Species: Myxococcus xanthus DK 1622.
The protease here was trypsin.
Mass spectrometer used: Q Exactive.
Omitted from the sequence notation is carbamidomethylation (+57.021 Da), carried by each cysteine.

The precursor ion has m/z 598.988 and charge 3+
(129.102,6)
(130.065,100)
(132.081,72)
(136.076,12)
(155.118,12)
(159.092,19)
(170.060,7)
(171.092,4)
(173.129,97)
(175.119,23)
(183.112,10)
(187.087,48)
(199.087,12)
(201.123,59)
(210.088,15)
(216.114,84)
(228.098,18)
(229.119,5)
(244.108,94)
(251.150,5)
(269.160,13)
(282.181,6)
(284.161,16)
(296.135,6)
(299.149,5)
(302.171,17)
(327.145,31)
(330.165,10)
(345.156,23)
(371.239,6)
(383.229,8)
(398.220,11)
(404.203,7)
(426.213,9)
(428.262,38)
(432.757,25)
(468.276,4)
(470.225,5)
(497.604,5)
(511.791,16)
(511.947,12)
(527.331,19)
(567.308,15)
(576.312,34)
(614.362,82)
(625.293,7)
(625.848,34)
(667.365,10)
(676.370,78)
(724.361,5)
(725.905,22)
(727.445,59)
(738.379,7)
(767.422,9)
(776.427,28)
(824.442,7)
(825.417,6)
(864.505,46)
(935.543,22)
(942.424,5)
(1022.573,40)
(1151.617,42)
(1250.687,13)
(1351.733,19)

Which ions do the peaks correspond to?
175.12: y1 +R
371.24: y3 +PV
428.26: y4 +G
527.33: y5 +V
614.36: y6 +S
727.45: y7 +L
864.51: y8 +H
432.76: y8 2+
935.54: y9 +A
468.28: y9 2+
1022.57: y10 +S
511.79: y10 2+
1151.62: y11 +E
576.31: y11 2+
1250.69: y12 +V
625.85: y12 2+
1351.73: y13 +T
676.37: y13 2+
725.91: y14 2+ +V
776.43: y15 2+ +T
244.11: b2 +GW
345.16: b3 +T
567.31: y11-H2O 2+
667.37: y13-H2O 2+
767.42: y15-H2O 2+
327.15: b3-H2O
426.21: b4-H2O
216.11: a2
173.13: int TV-CO
183.11: int TV-H2O
201.12: int TV
229.12: int VE
251.15: int HL
284.16: int TVT-H2O
296.14: int SAH
302.17: int TVT
330.17: int TVE
159.09: immonium W

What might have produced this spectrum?
1) GWTVTVESAHLSVGPVR, probability 0.99

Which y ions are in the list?
y1, y3, y4, y5, y6, y7, y8, y9, y10, y11, y12, y13, y14 and y15.

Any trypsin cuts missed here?
No site was missed.